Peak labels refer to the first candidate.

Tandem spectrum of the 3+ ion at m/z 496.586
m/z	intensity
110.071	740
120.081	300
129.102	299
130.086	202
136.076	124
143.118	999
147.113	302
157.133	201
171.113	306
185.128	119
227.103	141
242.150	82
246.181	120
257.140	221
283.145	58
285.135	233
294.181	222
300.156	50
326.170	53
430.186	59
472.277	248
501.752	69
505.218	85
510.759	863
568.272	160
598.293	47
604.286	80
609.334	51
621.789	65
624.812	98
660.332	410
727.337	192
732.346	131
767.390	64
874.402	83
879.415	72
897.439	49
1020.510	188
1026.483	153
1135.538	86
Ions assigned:
m/z 147.11: y1 +K
m/z 246.18: y2 +V
m/z 472.28: y4 +PE
m/z 609.33: y5 +H
m/z 285.14: b2 +HF
m/z 505.22: b4 +YG
m/z 604.29: b5 +V
m/z 732.35: b6 +Q
m/z 879.42: b7 +F
m/z 621.79: b10++ +HPE
m/z 129.10: y1-H2O
m/z 130.09: y1-NH3
m/z 430.19: b3-H2O
m/z 257.14: a2
m/z 326.17: internal PEV
m/z 110.07: Imm-H
m/z 120.08: Imm-F
m/z 136.08: Imm-Y
Candidate peptides:
1. HFYGVQFHPEVK	0.99
Chemical formula: C72H98N18O17

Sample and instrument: The peptides come from proteins digested with trypsin. Fragmentation was carried out by HCD, with Orbitrap Exploris 480 as the instrument.